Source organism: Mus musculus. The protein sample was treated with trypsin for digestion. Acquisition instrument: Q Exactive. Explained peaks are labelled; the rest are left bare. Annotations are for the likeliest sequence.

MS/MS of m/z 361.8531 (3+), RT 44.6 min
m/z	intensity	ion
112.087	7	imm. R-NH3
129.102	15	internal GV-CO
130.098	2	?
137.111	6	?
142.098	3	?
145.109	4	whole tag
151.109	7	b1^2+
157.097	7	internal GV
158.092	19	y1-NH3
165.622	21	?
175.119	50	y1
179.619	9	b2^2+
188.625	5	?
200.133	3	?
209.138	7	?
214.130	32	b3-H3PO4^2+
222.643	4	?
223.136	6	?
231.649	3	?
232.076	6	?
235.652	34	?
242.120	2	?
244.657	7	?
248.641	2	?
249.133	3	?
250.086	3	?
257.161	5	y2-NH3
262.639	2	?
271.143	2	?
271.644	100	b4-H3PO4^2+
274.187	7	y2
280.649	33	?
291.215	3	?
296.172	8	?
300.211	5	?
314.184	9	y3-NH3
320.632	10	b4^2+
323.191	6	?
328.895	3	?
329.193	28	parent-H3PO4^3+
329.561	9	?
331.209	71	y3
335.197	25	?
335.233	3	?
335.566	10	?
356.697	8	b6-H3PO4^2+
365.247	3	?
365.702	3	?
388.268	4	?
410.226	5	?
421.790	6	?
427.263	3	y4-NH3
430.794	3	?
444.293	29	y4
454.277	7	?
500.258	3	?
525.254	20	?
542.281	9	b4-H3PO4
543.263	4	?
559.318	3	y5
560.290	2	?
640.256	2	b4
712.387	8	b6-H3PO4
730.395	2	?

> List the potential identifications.
[iTRAQ4plex]-RGS[Phospho]DIGVR
Estimated probability: 99%